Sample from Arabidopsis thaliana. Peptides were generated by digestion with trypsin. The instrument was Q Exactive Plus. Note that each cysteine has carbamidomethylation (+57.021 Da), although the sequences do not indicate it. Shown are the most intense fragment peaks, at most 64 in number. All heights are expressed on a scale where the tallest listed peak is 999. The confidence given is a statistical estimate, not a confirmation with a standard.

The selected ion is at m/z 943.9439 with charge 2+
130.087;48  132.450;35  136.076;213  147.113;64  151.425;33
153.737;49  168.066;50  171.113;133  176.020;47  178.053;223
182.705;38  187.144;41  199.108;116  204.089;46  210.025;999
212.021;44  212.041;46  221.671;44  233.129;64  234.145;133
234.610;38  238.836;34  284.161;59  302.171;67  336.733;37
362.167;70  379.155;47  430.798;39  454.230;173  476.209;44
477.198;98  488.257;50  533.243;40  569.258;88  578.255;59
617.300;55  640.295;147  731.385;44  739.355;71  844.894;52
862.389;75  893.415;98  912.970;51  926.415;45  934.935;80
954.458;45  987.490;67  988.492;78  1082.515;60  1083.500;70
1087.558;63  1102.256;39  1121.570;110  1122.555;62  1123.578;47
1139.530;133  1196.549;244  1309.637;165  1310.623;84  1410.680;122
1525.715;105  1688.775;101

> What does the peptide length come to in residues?
Residues: 19.

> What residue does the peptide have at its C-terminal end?
K (lysine).

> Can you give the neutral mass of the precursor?
The expression (m/z − 1.00728) × 2 evaluates to 1885.873 Da.

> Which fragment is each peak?
147.113 (y1 +K); 234.145 (y2 +S); 454.230 (y4 +GY); 569.258 (y5 +D); 640.295 (y6 +A); 739.355 (y7 +V); 954.458 (y9 +NT); 1082.515 (y11 +GA); 1139.530 (y12 +G); 1196.549 (y13 +G); 1309.637 (y14 +L); 1410.680 (y15 +T); 1525.715 (y16 +N(+0.98)); 1688.775 (y17 +Y); 844.894 (y17++); 893.415 (y18++ +P); 199.108 (b2 +TP); 362.167 (b3 +Y); 477.198 (b4 +N(+0.98)); 578.255 (b5 +T); 862.389 (b9); 130.087 (y1-NH3); 533.243 (y11-NH3++); 171.113 (a2); 934.935 (precursor-H2O++); 136.076 (imm(Y))

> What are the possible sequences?
TPYN(+0.98)TLGGGANTVADGYSK
Conf.: 99%

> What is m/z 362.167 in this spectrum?
m/z 362.167 is assigned as b3, that is, the first 3 residues (TPY), charge 1+.

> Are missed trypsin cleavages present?
No missed cleavages.